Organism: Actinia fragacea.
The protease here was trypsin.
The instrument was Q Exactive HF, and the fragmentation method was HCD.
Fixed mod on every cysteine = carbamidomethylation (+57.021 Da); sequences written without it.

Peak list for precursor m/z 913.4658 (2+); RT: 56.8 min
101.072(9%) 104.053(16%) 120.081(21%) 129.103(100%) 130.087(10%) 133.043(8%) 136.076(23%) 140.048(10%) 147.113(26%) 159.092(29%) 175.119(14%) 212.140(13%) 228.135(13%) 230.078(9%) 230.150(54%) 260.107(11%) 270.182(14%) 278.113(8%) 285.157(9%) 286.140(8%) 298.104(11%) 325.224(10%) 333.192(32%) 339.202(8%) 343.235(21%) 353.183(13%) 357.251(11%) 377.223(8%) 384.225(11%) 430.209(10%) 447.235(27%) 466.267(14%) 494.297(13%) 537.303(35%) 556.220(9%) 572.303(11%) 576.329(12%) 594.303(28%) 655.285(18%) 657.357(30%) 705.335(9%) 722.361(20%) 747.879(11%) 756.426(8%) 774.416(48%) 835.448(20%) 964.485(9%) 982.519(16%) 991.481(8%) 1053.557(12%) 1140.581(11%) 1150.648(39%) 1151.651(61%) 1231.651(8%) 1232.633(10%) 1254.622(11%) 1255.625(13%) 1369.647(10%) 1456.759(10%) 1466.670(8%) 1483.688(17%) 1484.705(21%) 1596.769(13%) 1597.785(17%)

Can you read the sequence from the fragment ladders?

The neutral mass calculated from the precursor m/z 913.4658 and charge 2+ is 1824.917 Da.

y ladder, read from the C-terminal end, beginning with water plus a proton (19.018):
y1 147.113: +128.095 = K
y2 333.192: +186.079 = W
y3 447.235: +114.043 = N
y4 594.303: +147.068 = F
y5 722.361: +128.058 = Q
y6 835.448: +113.087 = L/I
y7 982.519: +147.071 = F
y8 1053.557: +71.038 = A
y9 1140.581: +87.024 = S
y10 1254.622: +114.041 = N
y11 1369.647: +115.025 = D
y12 1483.688: +114.041 = N
y13 1596.769: +113.081 = L/I
MH+ exceeds the last y ion by 229.16, corresponding to tentatively K + T, order unknown

b fragments, read from the N-terminus, starting with one proton (1.007):
b2 230.150: +229.143 = tentatively K + T, order unknown
b3 343.235: +113.085 = L/I
b5 572.303: +229.068 = tentatively D + N, order unknown
b? 991.481: +419.178 = a gap, left open
b? 1232.633: +241.152 = tentatively L/I + Q, order unknown

Together the steps give [229.143]LNDNSAFLQFNWK, with each open stretch written as its mass. I and L are not distinguished.

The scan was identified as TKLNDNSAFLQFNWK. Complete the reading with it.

TK accounts for the 229.143 gap (calc. 229.143).
Total: 1824.916 Da calculated, 1824.917 Da from the precursor.

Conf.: 99%
Assignments:
- 101.072: immonium Q
- 120.081: immonium F
- 129.103: y1-H2O
- 130.087: y1-NH3
- 147.113: y1
- 159.092: immonium W
- 212.140: b2-H2O
- 230.150: b2
- 325.224: b3-H2O
- 333.192: y2
- 343.235: b3
- 430.209: y3-NH3
- 447.235: y3
- 572.303: b5
- 594.303: y4
- 705.335: y5-NH3
- 722.361: y5
- 835.448: y6
- 982.519: y7
- 991.481: b9
- 1053.557: y8
- 1140.581: y9
- 1232.633: b11
- 1254.622: y10
- 1255.625: y10 isotope
- 1369.647: y11
- 1466.670: y12-NH3
- 1483.688: y12
- 1596.769: y13
- 1597.785: y13 isotope